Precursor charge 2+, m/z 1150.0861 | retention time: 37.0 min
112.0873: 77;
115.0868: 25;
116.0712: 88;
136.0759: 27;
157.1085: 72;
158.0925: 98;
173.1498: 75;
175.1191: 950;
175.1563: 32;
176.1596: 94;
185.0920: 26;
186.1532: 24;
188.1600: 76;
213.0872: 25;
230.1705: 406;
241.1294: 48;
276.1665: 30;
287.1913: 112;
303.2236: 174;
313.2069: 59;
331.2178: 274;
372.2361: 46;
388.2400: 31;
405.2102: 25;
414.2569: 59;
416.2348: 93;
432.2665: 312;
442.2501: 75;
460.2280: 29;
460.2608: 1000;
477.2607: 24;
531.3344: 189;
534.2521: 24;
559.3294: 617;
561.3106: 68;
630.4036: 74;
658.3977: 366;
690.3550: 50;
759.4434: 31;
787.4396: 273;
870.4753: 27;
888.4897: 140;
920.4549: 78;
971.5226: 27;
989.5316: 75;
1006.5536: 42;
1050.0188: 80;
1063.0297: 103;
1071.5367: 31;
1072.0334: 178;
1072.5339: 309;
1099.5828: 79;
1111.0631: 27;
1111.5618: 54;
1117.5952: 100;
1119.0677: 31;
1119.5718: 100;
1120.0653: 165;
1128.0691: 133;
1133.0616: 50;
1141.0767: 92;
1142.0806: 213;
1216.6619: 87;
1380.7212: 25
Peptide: [+229.1629]-TEVVETTQVYTEEETRR (98%)
Mods: a TMT 6/10/11-plex tag on the N-terminus; Molecular formula: C94[13C]4H160N25[15N]O37; Calculated mass: 2298.1542 Da; Error: +1.5 ppm; Intensity explained: 71%; Bond coverage: 13 of 16
What each peak is: 175.1191 = y1 | 432.2665 = y3 | 561.3106 = y4 | 690.3550 = y5 | 331.2178 = b1 | 460.2608 = b2 | 559.3294 = b3 | 658.3977 = b4 | 787.4396 = b5 | 888.4897 = b6 | 989.5316 = b7 | 1117.5952 = b8 | 1216.6619 = b9 | 1063.0297 = b16 2+ | 157.1085 = y1-H2O | 158.0925 = y1-NH3 | 313.2069 = y2-H2O | 414.2569 = y3-H2O | 442.2501 = b2-H2O | 870.4753 = b6-H2O | 971.5226 = b7-H2O | 1099.5828 = b8-H2O | 303.2236 = a1 | 531.3344 = a3 | 630.4036 = a4 | 759.4434 = a5 | 1141.0767 = parent-H2O 2+ | 112.0873 = immonium R-NH3 | 136.0759 = immonium Y | 230.1705 = intact tag

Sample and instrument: Organism of origin: Mus musculus. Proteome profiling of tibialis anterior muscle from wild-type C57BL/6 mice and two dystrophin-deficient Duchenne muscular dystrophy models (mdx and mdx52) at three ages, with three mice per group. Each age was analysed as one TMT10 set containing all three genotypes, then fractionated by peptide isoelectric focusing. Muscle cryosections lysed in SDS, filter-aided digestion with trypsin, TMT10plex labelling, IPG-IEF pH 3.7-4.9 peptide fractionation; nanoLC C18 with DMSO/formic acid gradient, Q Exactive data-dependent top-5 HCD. Conditions of this sample: strain: C57BL/6 background; material: tibialis anterior muscle; health: mixed: healthy and Duchenne muscular dystrophy models; time: 16 weeks of age; multiplexed genotypes: wild type, mdx, mdx52 (3 mice each); fraction: IEF fraction 35. Digestion enzyme: trypsin. Acquired on Q Exactive with HCD.